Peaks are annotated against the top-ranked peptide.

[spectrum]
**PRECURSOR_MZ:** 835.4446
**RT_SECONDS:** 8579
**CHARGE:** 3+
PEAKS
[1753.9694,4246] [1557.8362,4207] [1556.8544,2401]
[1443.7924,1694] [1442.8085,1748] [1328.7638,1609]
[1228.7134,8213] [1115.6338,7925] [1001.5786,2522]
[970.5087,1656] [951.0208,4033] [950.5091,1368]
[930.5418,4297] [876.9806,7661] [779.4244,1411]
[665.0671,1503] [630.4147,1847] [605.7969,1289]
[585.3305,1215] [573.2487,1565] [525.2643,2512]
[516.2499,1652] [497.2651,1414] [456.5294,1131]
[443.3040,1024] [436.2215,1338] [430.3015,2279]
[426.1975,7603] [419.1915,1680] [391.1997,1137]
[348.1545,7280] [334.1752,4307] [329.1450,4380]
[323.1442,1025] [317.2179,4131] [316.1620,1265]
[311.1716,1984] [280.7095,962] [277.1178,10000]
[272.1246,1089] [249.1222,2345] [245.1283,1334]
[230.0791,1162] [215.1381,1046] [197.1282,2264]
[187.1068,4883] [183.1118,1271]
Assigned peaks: 317.2179: y3 +GLK | 430.3015: y4 +L | 630.4147: y6 +SI | 930.5418: y8 +HY | 1001.5786: y9 +A | 1115.6338: y10 +N | 1228.7134: y11 +I | 1442.8085: y13 +DV | 1556.8544: y14 +N | 876.9806: y16(2+) +PV | 950.5091: y17(2+) +F | 187.1068: b2 +SV | 334.1752: b3 +F | 316.1620: b3-18 | 516.2499: b5-18 | 197.1282: internal-PV | 230.0791: internal-ND | 245.1283: internal-FP | 249.1222: internal-FE-28 | 272.1246: internal-EAA | 277.1178: internal-FE | 311.1716: internal-PVN | 323.1442: internal-NAH | 329.1450: internal-VND | 348.1545: internal-FEA | 419.1915: internal-FEAA | 426.1975: internal-PVND | 525.2643: internal-PVNDV
Best match: SVFEAAFPVNDVINAHYSILGLK
Assignment confidence: very high, 99%
Error: +0.3 ppm | Protein match: Dolichyl-diphosphooligosaccharide--protein glycosyltransferase subunit 2 (MEDL_56107, A0A8S3UP20) | Protein positions: 36-58 | Organism: Mytilus edulis | Measured neutral mass: 2503.312 Da | Residues the ladder does not order: S1-V2, E4-A6, P8-V9, D11-V12, H16-Y17, S18-I19, G21-K23

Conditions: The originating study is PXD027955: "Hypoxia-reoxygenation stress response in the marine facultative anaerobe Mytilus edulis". Taxonomy: Mytilus edulis. Experimental condition: material: digestive gland mitochondria; extract: phosphoprotein enrichment; treatment: hypoxia-reoxygenation (10 min anoxia, 15 min reoxygenation). Digestion: trypsin. The spectra were recorded on Q Exactive.